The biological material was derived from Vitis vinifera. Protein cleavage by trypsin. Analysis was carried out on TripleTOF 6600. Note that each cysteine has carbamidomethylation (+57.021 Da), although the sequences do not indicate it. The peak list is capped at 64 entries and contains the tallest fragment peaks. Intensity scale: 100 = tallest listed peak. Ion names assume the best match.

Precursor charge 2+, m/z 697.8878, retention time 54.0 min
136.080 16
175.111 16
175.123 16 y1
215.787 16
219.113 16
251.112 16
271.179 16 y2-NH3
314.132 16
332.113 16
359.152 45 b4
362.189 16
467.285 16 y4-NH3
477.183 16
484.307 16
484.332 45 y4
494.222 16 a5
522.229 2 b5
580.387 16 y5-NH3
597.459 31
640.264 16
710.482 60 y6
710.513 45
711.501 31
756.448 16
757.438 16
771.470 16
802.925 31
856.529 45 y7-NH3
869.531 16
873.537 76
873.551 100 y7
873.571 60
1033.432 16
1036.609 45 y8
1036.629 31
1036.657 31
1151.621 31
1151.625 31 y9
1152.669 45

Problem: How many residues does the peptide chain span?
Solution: It contains 12 residues.

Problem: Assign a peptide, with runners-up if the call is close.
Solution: SGVDYYILPVIR
Confidence: confident, 99%